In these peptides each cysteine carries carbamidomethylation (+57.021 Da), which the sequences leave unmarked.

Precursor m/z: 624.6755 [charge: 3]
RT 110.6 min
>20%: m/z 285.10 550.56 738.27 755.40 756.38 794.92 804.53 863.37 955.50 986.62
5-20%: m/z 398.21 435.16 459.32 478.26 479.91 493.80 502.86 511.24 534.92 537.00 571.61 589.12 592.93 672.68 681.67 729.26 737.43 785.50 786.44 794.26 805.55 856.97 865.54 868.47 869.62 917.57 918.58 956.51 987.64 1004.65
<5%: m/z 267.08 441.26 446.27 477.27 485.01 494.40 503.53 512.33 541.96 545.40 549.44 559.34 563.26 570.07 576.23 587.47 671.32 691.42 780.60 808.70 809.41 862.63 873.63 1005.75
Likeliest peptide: AALGKYSILSIEDLIHE - high
Modified residues: none; Molecular formula: C85H138N20O27; Monoisotopic mass: 1871.0040 Da; Error: +0.3 ppm; Matched intensity: 78%; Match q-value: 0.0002; Protein match: Large ribosomal subunit protein uL30C (rpl701, O60143); Location: 179-195; Species: Schizosaccharomyces pombe; Residues whose order the peaks leave open: L3-G4, Y6-S7, E12-D13
Assignments: {"y2+": 285.10, "y3+": 398.21, "b5+": 441.26, "b9++": 459.32, "y8++": 478.26, "b10-H2O++": 493.80, "b10++": 502.86, "y4+": 511.24, "y4+ M+1": 512.33, "y9++": 534.92, "b11-H2O++": 550.56, "b11++": 559.34, "b13++": 681.67, "b7+": 691.42, "b14++": 738.27, "y6+": 755.40, "y6+ M+1": 756.38, "y13++": 780.60, "b15-H2O++": 785.50, "b15++": 794.92, "b8+": 804.53, "b8+ M+1": 805.55, "b16++": 863.37, "y15++": 865.54, "y7+": 868.47, "b9+": 917.57, "b9+ M+1": 918.58, "y8+": 955.50, "y8+ M+1": 956.51, "b10-H2O+": 986.62, "b10-H2O+ M+1": 987.64, "b10+": 1004.65, "b10+ M+1": 1005.75}

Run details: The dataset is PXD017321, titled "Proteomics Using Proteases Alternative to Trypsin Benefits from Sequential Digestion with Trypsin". Taxon: Schizosaccharomyces pombe OY26. Recorded for this sample: strain: oy26; material: whole cell lysate; extract: in-gel digest with GluC. Enzyme used for proteolysis: Glu-C. Mass spectrometer: LTQ Orbitrap Elite. Fragmentation method: CID. Fragment masses are of low resolution, good to about 0.5 m/z.